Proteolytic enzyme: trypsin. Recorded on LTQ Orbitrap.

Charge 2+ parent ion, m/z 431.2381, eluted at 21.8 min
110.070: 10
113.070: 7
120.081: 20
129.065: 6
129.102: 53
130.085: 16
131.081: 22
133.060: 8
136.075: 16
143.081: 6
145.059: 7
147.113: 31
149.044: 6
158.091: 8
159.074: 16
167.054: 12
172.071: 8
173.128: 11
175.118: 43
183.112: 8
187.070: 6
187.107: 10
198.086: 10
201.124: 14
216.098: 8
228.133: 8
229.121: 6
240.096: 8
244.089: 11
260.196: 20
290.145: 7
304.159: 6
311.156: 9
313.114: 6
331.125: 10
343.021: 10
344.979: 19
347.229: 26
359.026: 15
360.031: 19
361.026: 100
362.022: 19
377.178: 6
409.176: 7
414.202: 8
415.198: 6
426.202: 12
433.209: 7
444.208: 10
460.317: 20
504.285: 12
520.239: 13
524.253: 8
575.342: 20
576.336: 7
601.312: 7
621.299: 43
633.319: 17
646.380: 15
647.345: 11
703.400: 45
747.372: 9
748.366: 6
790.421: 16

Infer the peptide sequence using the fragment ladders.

The precursor at m/z 431.2381, charge 2+, has a neutral mass of 860.462 Da.

Starting from water plus a proton (19.018), the y series reads from the C-terminus:
y1 147.113: +128.095 = K
y2 260.196: +113.083 = L/I
y3 347.229: +87.033 = S
y4 460.317: +113.088 = L/I
y5 575.342: +115.025 = D
y6 646.380: +71.038 = A
y7 703.400: +57.020 = G
y8 790.421: +87.021 = S
Subtracting the last y ion from MH+: 71.05 = A

b ladder, starting at 1.007 for a proton, read from the N-terminus:
b2 159.074: +158.067 = a gap consistent with A + S, or G + T
b3 216.098: +57.024 = G

With a calculated mass of 860.460 Da, ASGADISIK is the matched peptide. Telling L from I takes more than these masses.

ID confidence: secure
Labelled peaks: y(1)-H2O 129.102 | y(7) 703.400 | y(1) 147.113 | y(3) 347.229 | a(2) 131.081 | y(4) 460.317 | y(5) 575.342 | y(2) 260.196 | b(2) 159.074 | y(8) 790.421 | y(1)-NH3 130.085 | y(6) 646.380 | internal-SGAD 331.125 | b(3)-H2O 198.086 | b(3) 216.098